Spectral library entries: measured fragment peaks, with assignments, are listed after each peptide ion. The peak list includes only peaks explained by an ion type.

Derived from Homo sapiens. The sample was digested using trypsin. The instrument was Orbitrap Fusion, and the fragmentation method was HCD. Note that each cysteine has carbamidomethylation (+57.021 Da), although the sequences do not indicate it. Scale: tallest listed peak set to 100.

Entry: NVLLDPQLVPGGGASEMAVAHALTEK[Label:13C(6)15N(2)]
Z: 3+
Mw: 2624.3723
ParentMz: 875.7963
mz_values: [186.123, 214.118, 226.118, 299.206, 327.202, 339.202, 340.161, 341.146, 341.216, 342.201, 385.218, 438.271, 440.289, 454.229, 555.310, 569.336, 706.398, 777.431, 808.902, 817.408, 866.940, 947.548, 992.571, 993.577, 1036.040, 1036.541, 1078.581, 1294.642, 1479.715, 1633.805]
intensity_values: [100.0, 69.1, 36.4, 7.3, 81.1, 68.2, 5.4, 9.8, 8.0, 20.4, 5.1, 57.7, 12.8, 38.0, 13.5, 9.8, 16.0, 17.5, 7.8, 98.0, 27.1, 14.0, 5.0, 5.9, 29.5, 43.9, 7.4, 6.1, 6.8, 73.1]
ion: ["a2", "b2", "internal-PQ", "a3", "b3", "internal-PQL", "internal-PGGGA", "internal-DPQ", "internal-QLV", "internal-LLD", "y3", "internal-PQLV", "b4", "internal-LDPQ", "b5", "y5", "y6", "y7", "y17-NH3^2+", "y17^2+", "y18^2+", "y9", "b9", "b9 iso1", "y21^2+", "y21^2+ iso1", "y10", "y12", "y15", "y17"]
Confidence: 99%

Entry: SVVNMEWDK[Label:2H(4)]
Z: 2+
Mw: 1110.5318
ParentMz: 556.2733
mz_values: [159.113, 187.107, 214.119, 435.213, 452.245, 474.204, 563.285, 581.291, 712.326, 809.343, 826.368, 925.443]
intensity_values: [100.0, 29.9, 13.8, 10.4, 16.0, 12.1, 9.1, 9.1, 21.1, 17.7, 36.7, 67.6]
ion: ["a2", "b2", "internal-VN", "y3-NH3", "y3", "internal-VNME", "y4-H2O", "y4", "y5", "y6-NH3", "y6", "y7"]
Confidence: 99%

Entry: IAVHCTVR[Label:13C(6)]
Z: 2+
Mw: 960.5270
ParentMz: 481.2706
mz_values: [157.133, 181.139, 185.128, 209.139, 237.134, 284.196, 339.675, 381.257, 389.209, 424.726, 524.260, 541.287, 678.345, 760.380, 777.414, 848.444]
intensity_values: [22.6, 19.7, 39.5, 5.7, 10.6, 100.0, 84.8, 11.6, 24.3, 21.2, 5.7, 72.0, 77.8, 5.7, 43.3, 30.3]
ion: ["a2", "y1", "b2", "internal-VH-CO", "internal-VH", "b3", "y5^2+", "y3", "y6^2+", "y7^2+", "y4-NH3", "y4", "y5", "y6-NH3", "y6", "y7"]
Confidence: 99%